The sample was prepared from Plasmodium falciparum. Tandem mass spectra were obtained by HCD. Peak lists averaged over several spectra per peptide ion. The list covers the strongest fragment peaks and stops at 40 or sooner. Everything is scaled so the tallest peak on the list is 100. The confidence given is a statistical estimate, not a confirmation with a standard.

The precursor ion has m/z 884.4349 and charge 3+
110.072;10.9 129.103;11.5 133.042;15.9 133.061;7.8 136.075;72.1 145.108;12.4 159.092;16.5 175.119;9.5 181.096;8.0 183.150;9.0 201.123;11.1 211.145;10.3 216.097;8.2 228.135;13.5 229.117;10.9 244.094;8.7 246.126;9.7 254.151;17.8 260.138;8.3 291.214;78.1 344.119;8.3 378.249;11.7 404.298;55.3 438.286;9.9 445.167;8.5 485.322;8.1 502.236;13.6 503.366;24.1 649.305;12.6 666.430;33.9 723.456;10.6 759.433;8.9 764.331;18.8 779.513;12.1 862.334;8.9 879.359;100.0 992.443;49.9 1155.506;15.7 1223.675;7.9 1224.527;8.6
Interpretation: [iTRAQ4plex]-ENNFDDIYC[Carbamidomethyl]ITNNDIYVLK[iTRAQ4plex] - 99%
Chemical formula: C112[13C]6H179N27[15N]2O38S; Monoisotopic mass: 2650.2829 Da; Bonds covered: 12 of 18; Residues the ladder does not order: E1-N3, C9-I10, T11-D14
Interpreted peaks: 133.042 imm(C(cam)) | 136.075 imm(Y) | 145.108 tag ion | 201.123 internal-DI-CO | 216.097 internal-TN | 229.117 internal-DI | 291.214 y1 | 344.119 internal-NND | 404.298 y2 | 445.167 internal-TNND | 502.236 b3 | 503.366 y3 | 649.305 b4 | 666.430 y4 | 764.331 b5 | 779.513 y5 | 862.334 b6-NH3 | 879.359 b6 | 992.443 b7 | 1155.506 b8 | 1223.675 y9